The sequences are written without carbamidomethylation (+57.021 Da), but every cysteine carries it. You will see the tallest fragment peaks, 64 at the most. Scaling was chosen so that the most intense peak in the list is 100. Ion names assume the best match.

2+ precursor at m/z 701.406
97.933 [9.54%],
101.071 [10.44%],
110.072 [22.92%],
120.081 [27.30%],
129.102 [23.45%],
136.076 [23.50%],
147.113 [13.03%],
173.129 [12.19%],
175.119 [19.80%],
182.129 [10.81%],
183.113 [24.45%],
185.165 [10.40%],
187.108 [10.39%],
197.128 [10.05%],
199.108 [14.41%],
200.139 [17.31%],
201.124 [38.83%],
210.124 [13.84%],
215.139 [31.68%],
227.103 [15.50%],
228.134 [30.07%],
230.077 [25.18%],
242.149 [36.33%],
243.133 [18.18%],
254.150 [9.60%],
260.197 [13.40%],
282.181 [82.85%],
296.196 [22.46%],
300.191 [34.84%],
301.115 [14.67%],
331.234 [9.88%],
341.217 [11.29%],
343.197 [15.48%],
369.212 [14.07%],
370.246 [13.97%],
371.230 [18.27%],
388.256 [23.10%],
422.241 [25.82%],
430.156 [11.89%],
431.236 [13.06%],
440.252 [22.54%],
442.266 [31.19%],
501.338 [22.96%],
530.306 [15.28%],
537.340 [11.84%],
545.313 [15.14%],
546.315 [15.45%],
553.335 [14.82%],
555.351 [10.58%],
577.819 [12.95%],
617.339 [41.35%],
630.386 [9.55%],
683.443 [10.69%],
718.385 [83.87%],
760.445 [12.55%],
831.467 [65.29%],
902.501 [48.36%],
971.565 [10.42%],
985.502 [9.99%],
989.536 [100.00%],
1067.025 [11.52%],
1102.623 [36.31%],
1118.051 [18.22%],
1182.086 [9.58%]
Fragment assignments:
m/z 101.071: Q immonium
m/z 173.129: a2
m/z 175.119: y1
m/z 183.113: b2-H2O
m/z 187.108: SV internal
m/z 197.128: IT-H2O internal
m/z 200.139: VQ-CO internal
m/z 201.124: b2
m/z 215.139: IT internal
m/z 228.134: VQ internal
m/z 282.181: b3-H2O
m/z 300.191: b3
m/z 371.230: VLSA internal
m/z 431.236: y3
m/z 530.306: y4
m/z 553.335: b6-H2O
m/z 617.339: y5
m/z 718.385: y6
m/z 831.467: y7
m/z 902.501: y8
m/z 971.565: b10
m/z 989.536: y9
m/z 1102.623: y10
Hits: {"LSVLSAITSVQQR": "very strong, 99%"}
Mods: none | Monoisotopic mass: 1400.7987 Da | Share of listed intensity explained: 53% | Bond coverage: 10 of 12 | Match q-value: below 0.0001 | Neutral mass: 1400.797 Da

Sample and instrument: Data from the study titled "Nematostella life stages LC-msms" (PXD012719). In terms of species, the sample is from Nematostella vectensis. The proteins underwent trypsin digestion. MS/MS on Q Exactive, fragmentation by HCD.